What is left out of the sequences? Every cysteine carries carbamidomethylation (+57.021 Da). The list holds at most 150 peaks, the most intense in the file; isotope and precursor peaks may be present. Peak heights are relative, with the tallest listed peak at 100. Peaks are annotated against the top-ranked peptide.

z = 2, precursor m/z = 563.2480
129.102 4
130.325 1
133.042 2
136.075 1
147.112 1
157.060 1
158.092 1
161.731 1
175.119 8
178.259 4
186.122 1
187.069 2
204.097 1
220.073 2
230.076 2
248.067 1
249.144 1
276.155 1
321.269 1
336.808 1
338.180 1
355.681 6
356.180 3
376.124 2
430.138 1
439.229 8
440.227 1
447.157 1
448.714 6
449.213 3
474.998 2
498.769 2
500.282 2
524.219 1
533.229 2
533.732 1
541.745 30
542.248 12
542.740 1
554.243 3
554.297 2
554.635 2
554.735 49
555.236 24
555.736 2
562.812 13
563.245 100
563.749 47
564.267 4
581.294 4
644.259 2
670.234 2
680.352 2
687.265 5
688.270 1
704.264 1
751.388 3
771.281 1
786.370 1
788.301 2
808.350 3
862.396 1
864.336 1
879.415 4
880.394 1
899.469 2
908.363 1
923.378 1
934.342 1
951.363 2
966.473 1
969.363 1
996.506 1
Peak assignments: 175.119 (y(1) +R) | 338.180 (y(2) +Y) | 439.229 (y(3) +T) | 355.681 (y(5)²⁺ +RD) | 448.714 (y(7)²⁺ +AD) | 230.076 (b(2) +(+43.01)-GE) | 687.265 (b(6)) | 951.363 (b(8) +TY) | 158.092 (y(1)-NH3) | 808.350 (y(6)-NH3) | 670.234 (b(6)-NH3) | 771.281 (b(7)-NH3) | 934.342 (b(8)-NH3) | 923.378 (a(8)) | 554.243 (parent-H2O²⁺) | 554.735 (parent-NH3²⁺) | 563.245 (parent²⁺) | 187.069 (int AD) | 136.075 (immonium Y) | 356.180 (y(5)²⁺ 13C) | 449.213 (y(7)²⁺ 13C) | 555.236 (parent-NH3²⁺ 13C) | 555.736 (parent-NH3²⁺ 13C2) | 563.749 (parent²⁺ 13C) | 688.270 (b(6) 13C)
Peptide: (+43.01)-GEADRDTYR (strong, 90%)
Modified residues: carbamylation on the N-terminus; Precursor mass error: -2.9 ppm; Matched intensity: 68%; Bond coverage: 5 of 8; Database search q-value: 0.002; Measured neutral mass: 1124.481 Da; Residues the ladder does not order: G1-E2, A3-D4, R5-D6

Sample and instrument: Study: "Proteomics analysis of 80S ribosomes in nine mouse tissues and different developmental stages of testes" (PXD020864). The origin of the sample is Mus musculus. Recorded for this sample: material: liver; time: adult; extract: 80S ribosome (monosome) proteins. The proteins were cleaved with trypsin. Recorded with HCD fragmentation (instrument: Orbitrap Fusion Lumos).